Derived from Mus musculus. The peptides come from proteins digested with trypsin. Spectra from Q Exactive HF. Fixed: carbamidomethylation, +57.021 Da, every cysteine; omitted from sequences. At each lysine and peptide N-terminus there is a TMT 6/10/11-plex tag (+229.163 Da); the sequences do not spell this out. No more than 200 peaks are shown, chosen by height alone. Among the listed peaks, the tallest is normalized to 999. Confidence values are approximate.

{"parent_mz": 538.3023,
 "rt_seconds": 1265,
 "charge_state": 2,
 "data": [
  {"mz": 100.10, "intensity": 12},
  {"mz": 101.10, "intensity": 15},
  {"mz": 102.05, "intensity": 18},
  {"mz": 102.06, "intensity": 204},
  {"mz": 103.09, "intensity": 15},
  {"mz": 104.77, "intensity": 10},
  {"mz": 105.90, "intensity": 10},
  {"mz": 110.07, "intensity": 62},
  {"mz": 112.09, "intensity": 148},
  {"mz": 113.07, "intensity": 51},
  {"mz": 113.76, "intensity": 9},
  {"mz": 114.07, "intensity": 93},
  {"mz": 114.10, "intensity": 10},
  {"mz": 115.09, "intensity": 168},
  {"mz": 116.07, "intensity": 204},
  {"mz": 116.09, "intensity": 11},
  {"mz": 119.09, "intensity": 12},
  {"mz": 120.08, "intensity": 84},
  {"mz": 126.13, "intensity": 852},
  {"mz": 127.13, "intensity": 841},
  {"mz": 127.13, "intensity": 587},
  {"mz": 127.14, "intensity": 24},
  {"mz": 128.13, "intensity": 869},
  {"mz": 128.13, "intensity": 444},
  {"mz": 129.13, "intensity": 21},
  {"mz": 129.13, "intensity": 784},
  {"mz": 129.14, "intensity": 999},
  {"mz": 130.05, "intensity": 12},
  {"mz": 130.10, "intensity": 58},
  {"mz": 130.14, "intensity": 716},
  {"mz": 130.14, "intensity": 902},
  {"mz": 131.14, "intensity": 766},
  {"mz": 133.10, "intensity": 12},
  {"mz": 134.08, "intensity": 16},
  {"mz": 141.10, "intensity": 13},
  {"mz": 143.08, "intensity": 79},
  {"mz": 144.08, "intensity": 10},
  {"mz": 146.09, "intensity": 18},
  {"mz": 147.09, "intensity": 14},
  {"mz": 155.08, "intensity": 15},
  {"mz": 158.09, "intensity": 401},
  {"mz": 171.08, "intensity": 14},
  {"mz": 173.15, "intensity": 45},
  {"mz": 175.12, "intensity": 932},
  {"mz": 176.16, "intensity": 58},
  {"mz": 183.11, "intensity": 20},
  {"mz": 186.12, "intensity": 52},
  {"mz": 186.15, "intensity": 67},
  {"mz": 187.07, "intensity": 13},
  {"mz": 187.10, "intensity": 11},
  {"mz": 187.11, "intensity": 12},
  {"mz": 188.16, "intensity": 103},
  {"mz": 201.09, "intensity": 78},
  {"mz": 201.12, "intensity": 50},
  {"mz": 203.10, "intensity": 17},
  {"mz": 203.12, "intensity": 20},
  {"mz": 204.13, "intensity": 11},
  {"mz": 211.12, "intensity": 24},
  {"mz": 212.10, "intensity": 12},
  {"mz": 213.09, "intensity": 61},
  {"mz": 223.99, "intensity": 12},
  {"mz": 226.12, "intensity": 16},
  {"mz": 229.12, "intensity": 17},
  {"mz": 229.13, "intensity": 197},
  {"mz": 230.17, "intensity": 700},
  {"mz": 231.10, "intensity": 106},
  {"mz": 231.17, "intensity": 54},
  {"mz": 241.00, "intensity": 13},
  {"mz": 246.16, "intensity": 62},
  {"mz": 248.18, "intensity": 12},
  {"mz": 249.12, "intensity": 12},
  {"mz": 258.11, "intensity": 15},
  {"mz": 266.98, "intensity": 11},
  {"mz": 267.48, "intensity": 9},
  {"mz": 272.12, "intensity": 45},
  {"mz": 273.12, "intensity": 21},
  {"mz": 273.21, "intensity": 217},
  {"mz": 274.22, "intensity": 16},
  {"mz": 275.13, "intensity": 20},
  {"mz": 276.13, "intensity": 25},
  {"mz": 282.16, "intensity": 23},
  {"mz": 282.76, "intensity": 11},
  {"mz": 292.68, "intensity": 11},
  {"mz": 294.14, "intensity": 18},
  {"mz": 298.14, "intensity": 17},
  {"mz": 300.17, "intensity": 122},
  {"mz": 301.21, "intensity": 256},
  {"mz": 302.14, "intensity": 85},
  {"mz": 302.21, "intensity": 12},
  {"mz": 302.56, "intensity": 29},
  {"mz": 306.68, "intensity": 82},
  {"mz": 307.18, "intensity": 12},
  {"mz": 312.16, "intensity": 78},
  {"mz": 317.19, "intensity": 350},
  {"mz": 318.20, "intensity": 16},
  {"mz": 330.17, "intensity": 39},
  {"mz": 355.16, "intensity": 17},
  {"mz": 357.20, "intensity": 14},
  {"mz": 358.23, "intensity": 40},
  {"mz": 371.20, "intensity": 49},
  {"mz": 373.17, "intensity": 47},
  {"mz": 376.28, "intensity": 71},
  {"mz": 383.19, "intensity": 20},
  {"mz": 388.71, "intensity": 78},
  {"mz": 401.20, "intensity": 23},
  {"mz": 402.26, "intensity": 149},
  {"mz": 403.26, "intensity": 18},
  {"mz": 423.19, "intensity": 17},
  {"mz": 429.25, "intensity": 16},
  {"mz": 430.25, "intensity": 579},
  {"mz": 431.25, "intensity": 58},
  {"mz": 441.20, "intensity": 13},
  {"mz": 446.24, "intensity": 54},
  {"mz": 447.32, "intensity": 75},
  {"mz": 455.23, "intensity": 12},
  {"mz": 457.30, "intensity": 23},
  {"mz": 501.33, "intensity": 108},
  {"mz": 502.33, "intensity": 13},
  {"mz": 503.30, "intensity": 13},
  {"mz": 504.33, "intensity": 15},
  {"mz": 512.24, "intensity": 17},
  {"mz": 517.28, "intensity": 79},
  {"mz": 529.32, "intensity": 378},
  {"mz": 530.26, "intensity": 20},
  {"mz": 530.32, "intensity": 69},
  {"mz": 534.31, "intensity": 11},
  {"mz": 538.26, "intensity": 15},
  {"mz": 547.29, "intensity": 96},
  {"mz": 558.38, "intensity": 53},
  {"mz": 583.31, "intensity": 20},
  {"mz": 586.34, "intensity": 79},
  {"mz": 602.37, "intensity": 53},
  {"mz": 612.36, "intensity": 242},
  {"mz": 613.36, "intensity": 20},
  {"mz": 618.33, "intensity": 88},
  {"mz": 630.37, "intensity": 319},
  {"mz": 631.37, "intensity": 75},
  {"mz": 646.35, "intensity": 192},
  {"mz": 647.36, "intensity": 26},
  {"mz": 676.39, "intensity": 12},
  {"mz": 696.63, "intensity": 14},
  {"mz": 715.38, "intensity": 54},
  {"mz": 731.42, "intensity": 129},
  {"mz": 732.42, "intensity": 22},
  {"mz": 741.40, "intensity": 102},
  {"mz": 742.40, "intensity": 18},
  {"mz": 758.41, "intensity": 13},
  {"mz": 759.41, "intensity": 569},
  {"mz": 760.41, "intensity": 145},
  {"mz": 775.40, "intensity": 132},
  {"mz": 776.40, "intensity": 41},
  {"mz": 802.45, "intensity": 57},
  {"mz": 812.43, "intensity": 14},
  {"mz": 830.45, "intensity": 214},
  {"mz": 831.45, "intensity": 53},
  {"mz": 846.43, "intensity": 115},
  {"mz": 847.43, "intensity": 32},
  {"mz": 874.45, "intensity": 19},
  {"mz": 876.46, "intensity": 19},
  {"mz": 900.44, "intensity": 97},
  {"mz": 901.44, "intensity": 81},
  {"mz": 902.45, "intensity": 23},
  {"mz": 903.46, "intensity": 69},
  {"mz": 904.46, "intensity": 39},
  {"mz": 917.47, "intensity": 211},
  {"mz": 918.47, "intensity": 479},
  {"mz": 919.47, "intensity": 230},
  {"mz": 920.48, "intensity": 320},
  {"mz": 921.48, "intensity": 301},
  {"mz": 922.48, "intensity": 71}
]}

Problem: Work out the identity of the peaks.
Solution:
175.12 → y1
246.16 → y2
317.19 → y3
446.24 → y4
547.29 → y5
646.35 → y6
775.40 → y7
301.21 → b1
430.25 → b2
529.32 → b3
630.37 → b4
759.41 → b5
830.45 → b6
158.09 → y1-NH3
229.13 → y2-NH3
300.17 → y3-NH3
530.26 → y5-NH3
612.36 → b4-H2O
741.40 → b5-H2O
812.43 → b6-H2O
273.21 → a1
402.26 → a2
501.33 → a3
602.37 → a4
731.42 → a5
802.45 → a6
115.09 → int AA-CO
143.08 → int AA
183.11 → int VT-H2O
201.09 → int EA
201.12 → int VT
203.10 → int TE-CO
213.09 → int TE-H2O
229.12 → int EV
231.10 → int TE
272.12 → int EAA
302.14 → int TEA
312.16 → int EVT-H2O
330.17 → int EVT
373.17 → int TEAA
401.20 → int VTEA
102.06 → Imm-E
112.09 → Imm-R-NH3
230.17 → tag ion
126.13 → tag reporter
127.13 → tag reporter
127.13 → tag reporter
127.14 → tag reporter
128.13 → tag reporter
128.13 → tag reporter
129.13 → tag reporter
129.13 → tag reporter
129.14 → tag reporter
130.14 → tag reporter
130.14 → tag reporter
131.14 → tag reporter
116.09 → int AA-CO M+1
231.17 → tag ion M+1
274.22 → a1 M+1
302.21 → b1 M+1
318.20 → y3 M+1
403.26 → a2 M+1
431.25 → b2 M+1
502.33 → a3 M+1
530.32 → b3 M+1
613.36 → b4-H2O M+1
631.37 → b4 M+1
647.36 → y6 M+1
732.42 → a5 M+1
742.40 → b5-H2O M+1
760.41 → b5 M+1
776.40 → y7 M+1
831.45 → b6 M+1

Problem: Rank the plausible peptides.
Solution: AEVTEAAR
P(correct): 99%